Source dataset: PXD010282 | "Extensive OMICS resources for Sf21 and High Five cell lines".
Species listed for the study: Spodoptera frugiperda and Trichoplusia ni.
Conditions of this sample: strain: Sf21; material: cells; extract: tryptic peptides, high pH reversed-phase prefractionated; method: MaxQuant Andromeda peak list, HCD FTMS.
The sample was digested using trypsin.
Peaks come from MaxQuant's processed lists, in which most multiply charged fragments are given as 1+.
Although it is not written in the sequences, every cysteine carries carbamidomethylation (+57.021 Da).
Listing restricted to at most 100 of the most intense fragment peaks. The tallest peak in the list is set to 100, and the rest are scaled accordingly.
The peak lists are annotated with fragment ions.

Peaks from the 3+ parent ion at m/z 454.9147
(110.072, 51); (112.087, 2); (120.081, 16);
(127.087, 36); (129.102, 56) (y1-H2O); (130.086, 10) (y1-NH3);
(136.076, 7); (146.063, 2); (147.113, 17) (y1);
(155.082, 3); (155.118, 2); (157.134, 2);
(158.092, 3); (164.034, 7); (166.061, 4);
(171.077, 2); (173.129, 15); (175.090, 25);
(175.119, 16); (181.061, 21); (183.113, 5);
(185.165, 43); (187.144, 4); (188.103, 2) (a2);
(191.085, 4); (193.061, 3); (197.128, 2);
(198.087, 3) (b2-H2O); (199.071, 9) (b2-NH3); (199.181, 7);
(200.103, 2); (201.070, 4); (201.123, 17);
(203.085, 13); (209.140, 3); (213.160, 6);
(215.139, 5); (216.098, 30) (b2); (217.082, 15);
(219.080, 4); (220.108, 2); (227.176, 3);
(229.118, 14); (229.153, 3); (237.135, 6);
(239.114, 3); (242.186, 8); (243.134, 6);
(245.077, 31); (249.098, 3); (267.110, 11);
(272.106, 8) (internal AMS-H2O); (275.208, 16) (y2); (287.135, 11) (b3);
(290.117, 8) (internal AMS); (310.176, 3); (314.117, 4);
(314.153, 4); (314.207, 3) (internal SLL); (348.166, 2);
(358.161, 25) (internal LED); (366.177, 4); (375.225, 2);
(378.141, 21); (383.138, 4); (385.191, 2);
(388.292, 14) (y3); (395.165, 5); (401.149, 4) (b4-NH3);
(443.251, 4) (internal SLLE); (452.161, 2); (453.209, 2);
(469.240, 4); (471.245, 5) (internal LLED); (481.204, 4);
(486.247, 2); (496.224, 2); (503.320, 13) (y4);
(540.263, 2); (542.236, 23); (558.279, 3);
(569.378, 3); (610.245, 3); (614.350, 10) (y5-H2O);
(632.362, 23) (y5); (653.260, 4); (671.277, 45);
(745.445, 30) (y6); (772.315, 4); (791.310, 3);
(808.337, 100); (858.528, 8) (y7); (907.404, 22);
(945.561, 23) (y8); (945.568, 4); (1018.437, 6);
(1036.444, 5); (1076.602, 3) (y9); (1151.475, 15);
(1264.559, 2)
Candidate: SQAMSLLEDLKK (high)
PTMs: none
Molecular formula: C58H103N15O20S
Calculated monoisotopic mass: 1361.7225 Da
Precursor error: -0.1 ppm
Explained intensity: 31%
Bonds covered: 10 of 11
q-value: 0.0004